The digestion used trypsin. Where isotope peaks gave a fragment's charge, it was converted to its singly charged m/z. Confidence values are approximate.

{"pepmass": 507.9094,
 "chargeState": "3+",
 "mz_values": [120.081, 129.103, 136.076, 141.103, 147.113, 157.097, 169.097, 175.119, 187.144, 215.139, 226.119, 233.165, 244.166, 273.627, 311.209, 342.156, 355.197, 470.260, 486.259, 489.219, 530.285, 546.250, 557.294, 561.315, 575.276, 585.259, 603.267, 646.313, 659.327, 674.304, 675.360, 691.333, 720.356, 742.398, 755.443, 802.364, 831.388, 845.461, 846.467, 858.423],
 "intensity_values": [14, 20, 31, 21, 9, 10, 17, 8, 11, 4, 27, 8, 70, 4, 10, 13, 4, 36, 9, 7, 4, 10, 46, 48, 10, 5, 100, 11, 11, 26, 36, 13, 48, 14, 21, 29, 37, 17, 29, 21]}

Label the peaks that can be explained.
147.11	y1 +K
244.17	y2 +P
470.26	y4 +PE
557.29	y5 +S
720.36	y6 +Y
342.16	b3 +HGF
546.25	b5 +FG
273.63	b5^2
603.27	b6 +G
674.30	b7 +A
802.36	b8 +Q
129.10	y1-H2O
355.20	y3-H2O
831.39	y7-NH3
585.26	b6-H2O
575.28	a6
646.31	a7
120.08	F immonium
136.08	Y immonium

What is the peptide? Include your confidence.
1. HGFFGGAQYSPEPK	very high

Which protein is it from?
TBC1 domain family member whacked (LOC118274480, A0A9R0DTK5, Spodoptera frugiperda), residues 34 to 47; number of other genes with the same peptide: 1.

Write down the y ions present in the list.
y1, y2, y4, y5 and y6.